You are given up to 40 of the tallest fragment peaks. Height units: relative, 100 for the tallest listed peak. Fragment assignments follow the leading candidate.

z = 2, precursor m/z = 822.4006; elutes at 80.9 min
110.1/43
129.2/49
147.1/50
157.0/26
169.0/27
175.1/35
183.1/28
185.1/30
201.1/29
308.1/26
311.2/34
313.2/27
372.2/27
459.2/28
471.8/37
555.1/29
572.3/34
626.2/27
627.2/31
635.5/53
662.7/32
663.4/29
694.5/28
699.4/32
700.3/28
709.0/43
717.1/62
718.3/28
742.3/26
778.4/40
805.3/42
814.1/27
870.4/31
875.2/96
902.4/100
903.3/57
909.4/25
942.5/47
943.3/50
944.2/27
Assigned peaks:
mz,ion
147.1,y1 +K
718.3,y6
805.3,y7 +S
902.4,y8 +P
185.1,b2 +SP
459.2,b4 +C(+57.02)N
572.3,b5 +L
742.3,b7 +AV
129.2,y1-18
555.1,b5-17
626.2,b6-17
909.4,b9-17
157.0,a2
903.3,y8 iso1
Top candidate: SPC(+57.02)NLAVPSEVDVEK - firm
Mods: carbamidomethylation on C3 | Elemental formula: C69H114N18O26S | Precursor mass error: -0.4 ppm | Explained intensity: 36% | Bond coverage: 7 of 14 | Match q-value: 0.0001 | Precursor neutral mass: 1642.787 Da

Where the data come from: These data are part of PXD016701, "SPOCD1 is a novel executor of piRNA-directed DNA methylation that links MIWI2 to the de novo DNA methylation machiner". In terms of species, the sample is from Mus musculus. Sample details: material: foetal testis; time: embryonic day 16.5; genotype: Spocd1 HA-tagged (Spocd1HA/+); treatment: benzonase; extract: anti-HA immunoprecipitation. Enzymatic digestion was performed using trypsin. Instrument: Orbitrap Fusion Lumos, HCD. Low-resolution MS/MS; allow 0.5 m/z on fragment masses.